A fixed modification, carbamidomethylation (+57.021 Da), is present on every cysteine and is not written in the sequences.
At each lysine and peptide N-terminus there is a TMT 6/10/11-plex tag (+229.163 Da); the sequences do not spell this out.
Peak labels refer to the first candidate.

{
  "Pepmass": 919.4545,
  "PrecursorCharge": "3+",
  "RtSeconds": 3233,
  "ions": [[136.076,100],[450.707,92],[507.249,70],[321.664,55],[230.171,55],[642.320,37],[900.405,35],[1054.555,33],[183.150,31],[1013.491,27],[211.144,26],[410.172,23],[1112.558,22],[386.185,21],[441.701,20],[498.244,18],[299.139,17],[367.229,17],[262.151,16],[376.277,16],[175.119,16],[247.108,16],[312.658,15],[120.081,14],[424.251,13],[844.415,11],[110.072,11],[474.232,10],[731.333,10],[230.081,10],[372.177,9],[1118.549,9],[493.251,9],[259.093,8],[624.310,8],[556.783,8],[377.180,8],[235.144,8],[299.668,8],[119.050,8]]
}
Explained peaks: 175.119 y1 +R | 262.151 y2 +S | 1118.549 y9 | 367.229 b1 +H | 424.251 b2 +G | 642.320 b3 +W[Dioxidation] | 321.664 b3(2+) | 386.185 b4(2+) +E | 900.405 b5 +E | 450.707 b5(2+) | 1013.491 b6 +L | 507.249 b6(2+) | 1112.558 b7 +V | 556.783 b7(2+) | 474.232 y4-CH4SO | 731.333 y6-CH4SO | 844.415 y7-CH4SO | 1054.555 y9-CH4SO | 624.310 b3-H2O | 312.658 b3-H2O(2+) | 377.180 b4-H2O(2+) | 441.701 b5-H2O(2+) | 498.244 b6-H2O(2+) | 183.150 internal PL-CO | 211.144 internal PL | 259.093 internal EE | 372.177 internal EEL | 110.072 imm(H) | 136.076 imm(Y) | 230.171 whole tag
Putative IDs:
- HGW[Dioxidation]EELVYYTVPLIQEM[Oxidation]ESR	leaning
- HGW[Dioxidation]EELVYYTVP[Oxidation]LIQEMESR	doubtful
The site of the modification is ambiguous.
Organism: Mus musculus

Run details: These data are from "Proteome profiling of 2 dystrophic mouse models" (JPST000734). The sample derives from Mus musculus. Sample conditions: strain: C57BL/6 background; material: tibialis anterior muscle; health: mixed: healthy and Duchenne muscular dystrophy models; time: 80 weeks of age; multiplexed genotypes: wild type, mdx, mdx52 (3 mice each); fraction: IEF fraction 46. Proteolysis was carried out with trypsin. The instrument in this experiment was Q Exactive; ions were fragmented by HCD.